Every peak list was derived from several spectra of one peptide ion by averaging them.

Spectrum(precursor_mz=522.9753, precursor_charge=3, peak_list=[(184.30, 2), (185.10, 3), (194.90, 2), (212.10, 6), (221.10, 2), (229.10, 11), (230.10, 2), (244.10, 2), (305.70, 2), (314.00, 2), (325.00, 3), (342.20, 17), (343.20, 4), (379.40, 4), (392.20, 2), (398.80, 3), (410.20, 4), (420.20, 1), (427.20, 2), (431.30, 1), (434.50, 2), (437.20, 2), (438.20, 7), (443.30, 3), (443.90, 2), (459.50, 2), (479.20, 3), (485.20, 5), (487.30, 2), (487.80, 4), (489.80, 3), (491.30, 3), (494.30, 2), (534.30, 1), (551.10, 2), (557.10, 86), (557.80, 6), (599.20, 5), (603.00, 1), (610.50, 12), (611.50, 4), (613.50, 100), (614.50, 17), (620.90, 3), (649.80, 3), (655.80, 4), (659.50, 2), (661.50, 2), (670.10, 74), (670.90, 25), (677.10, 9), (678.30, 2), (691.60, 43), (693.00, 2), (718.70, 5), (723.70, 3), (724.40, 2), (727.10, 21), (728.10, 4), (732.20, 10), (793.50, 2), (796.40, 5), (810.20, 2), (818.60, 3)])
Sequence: NNLLLNQFPLRPK (very strong)
PTMs: none
Formula: C72H119N21O18
Monoisotopic mass: 1565.9042 Da
Explained intensity: 59%
Protein match: DNA-directed RNA polymerase III subunit rpc5 (rpc37, O74883)
Species: Schizosaccharomyces pombe
Fragment ions:
* 610.50 = y5
* 379.40 = y6²⁺
* 443.30 = y7²⁺
* 557.10 = y9²⁺
* 613.50 = y10²⁺
* 670.10 = y11²⁺
* 727.10 = y12²⁺
* 229.10 = b2
* 342.20 = b3
* 212.10 = b2-NH3
* 611.50 = y5 isotope

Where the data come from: This sample is of Schizosaccharomyces pombe origin. For these spectra the fragmentation method was CID. Fragment m/z values are accurate only to about 0.5.